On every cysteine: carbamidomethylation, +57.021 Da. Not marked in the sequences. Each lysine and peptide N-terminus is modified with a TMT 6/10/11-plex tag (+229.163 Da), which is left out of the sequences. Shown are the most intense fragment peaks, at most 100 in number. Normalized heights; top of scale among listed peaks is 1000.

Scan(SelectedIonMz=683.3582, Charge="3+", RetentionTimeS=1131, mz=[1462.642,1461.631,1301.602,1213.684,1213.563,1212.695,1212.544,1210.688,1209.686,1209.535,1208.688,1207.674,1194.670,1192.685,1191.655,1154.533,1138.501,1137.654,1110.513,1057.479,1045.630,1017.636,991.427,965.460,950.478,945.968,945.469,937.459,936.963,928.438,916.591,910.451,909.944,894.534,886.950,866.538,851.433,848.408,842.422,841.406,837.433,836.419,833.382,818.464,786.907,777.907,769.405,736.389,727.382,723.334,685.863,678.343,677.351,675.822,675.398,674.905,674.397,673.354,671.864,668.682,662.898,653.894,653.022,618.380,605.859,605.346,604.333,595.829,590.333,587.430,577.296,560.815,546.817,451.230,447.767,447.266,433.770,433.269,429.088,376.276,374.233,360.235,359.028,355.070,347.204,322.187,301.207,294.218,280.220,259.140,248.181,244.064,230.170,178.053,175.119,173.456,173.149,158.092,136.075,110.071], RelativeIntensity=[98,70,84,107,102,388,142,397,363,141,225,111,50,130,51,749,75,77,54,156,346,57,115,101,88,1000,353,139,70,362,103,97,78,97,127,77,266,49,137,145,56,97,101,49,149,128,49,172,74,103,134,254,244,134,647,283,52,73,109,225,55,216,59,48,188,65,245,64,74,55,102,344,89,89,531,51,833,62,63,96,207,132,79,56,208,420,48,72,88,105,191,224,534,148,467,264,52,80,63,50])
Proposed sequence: KCFPESYTTEATR, 0.99
PTMs: only the fixed ones | Elemental formula: C84[13C]8H144N20[15N]2O28S | Calculated mass: 2047.0450 Da | Intensity explained: 38% | Bond coverage: 12 of 12 | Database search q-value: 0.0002 | Protein's organism: Homo sapiens | Residues the ladder does not order: none
Marked peaks: y1 = 175.119, y3 = 347.204, y5 = 577.296, y6 = 678.343, y7 = 841.406, y8 = 928.438, y9 = 1057.479, y10 = 1154.533, y11 = 1301.602, y12 = 1461.631, b1 = 587.430, b1++ = 294.218, b2++ = 374.233, b3 = 894.534, b3++ = 447.767, b5++ = 560.815, b6++ = 604.333, b7++ = 685.863, b8++ = 736.389, b9++ = 786.907, b10++ = 851.433, b11++ = 886.950, y1-NH3 = 158.092, y2-NH3 = 259.140, b8-H2O++ = 727.382, b9-H2O++ = 777.907, b10-H2O++ = 842.422, a3 = 866.538, precursor-H2O+++ = 677.351, Y immonium = 136.075, whole tag = 230.170, y12 13C = 1462.642

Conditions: Biological source: Homo sapiens. Experimental condition: material: sperm from semen; clinical group: normal. Protein digestion was performed with trypsin. Spectra from Orbitrap Fusion, fragmentation method HCD.